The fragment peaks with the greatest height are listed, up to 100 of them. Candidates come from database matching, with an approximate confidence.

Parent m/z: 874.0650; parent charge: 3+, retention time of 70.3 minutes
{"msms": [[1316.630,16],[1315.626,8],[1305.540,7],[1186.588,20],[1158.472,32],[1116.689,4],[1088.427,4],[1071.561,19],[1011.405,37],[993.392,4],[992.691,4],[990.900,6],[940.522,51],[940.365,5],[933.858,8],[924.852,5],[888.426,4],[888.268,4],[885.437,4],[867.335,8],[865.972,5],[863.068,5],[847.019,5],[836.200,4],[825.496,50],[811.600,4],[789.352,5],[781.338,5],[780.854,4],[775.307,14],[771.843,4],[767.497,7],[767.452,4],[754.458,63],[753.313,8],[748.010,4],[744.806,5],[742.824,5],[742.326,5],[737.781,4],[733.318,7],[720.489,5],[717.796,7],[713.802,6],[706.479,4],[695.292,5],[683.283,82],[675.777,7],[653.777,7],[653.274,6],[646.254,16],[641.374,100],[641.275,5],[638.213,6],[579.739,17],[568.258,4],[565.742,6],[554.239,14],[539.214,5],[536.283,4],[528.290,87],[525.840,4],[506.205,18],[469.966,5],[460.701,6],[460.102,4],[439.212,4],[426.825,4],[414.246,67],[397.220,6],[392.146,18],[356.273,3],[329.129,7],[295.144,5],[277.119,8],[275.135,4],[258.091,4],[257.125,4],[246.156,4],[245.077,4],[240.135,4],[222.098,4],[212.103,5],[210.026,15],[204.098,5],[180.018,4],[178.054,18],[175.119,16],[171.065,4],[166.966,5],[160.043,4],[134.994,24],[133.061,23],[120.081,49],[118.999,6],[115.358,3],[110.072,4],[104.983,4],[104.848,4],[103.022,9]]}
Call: N(+0.98)GHMLEPC(+57.02)AFFEDMDALLNPAAR
Posterior probability: 99%
Calculated mass: 2619.1556 Da | Matched intensity: 70% | Stretches of unproven order: N1-L5, P7-C8, P20-A21
Fragment ions: 175.12 [y1]; 246.16 [y2]; 414.25 [y4]; 528.29 [y5]; 641.37 [y6]; 754.46 [y7]; 825.50 [y8]; 940.52 [y9]; 1071.56 [y10]; 536.28 [y10 2+]; 1186.59 [y11]; 1315.63 [y12]; 554.24 [b5]; 683.28 [b6]; 940.37 [b8]; 1011.41 [b9]; 506.21 [b9 2+]; 1158.47 [b10]; 579.74 [b10 2+]; 1305.54 [b11]; 653.27 [b11 2+]; 717.80 [b12 2+]; 775.31 [b13 2+]; 933.86 [b16 2+]; 397.22 [y4-NH3]; 993.39 [b9-H2O]; 924.85 [b16-H2O 2+]; 212.10 [internal NP]; 240.14 [internal PAA]; 245.08 [internal ED]; 258.09 [internal PC(+57.02)]; 277.12 [internal FE]; 295.14 [internal FF]; 329.13 [internal PC(+57.02)A]; 392.15 [internal FED]; 439.21 [internal GHML]; 539.21 [internal FFED]; 110.07 [Imm-H]; 120.08 [Imm-F]; 653.78 [b11 2+ 13C]

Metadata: Source organism: Homo sapiens. Conditions of this sample: strain: U2OS; material: cells; method: Q Exactive HF; fraction: F5. The protease used was trypsin. The peptide ions were fragmented by HCD.